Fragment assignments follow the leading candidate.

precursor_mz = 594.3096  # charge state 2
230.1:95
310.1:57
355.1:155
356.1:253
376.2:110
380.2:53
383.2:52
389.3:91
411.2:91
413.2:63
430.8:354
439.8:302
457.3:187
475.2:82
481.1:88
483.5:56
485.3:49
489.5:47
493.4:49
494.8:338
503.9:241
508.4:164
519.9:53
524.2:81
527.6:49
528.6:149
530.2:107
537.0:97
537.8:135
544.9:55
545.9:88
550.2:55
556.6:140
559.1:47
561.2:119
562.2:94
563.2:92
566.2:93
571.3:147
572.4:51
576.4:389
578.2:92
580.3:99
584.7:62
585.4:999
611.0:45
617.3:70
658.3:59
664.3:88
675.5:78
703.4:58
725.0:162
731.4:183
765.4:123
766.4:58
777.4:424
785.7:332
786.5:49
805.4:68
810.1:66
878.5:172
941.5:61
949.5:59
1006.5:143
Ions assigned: [(383.2, "y4"), (530.2, "y5 +F"), (617.3, "y6 +S"), (571.3, "b3 +(+229.16)-EIV"), (658.3, "b4 +S"), (805.4, "b5 +F"), (949.5, "b7 +GS"), (1006.5, "b8 +G"), (585.4, "parent-H2O(2+)"), (572.4, "b3+i")]
Potential peptides: {"(+229.16)-EIVSFGSGY": "likely, 70%"}
Measured neutral mass: 1186.605 Da

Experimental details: Sample source (organism): Rattus norvegicus. Experimental condition: strain: Han Wistar (RjHan:WI); time: 12 weeks on diet; diet: CDAA and CSAA animals mixed in one TMT plex. Protein digestion was performed with trypsin. Setup: Orbitrap Fusion Lumos, CID. Fragments were measured at unit resolution, so match them within 0.5 m/z.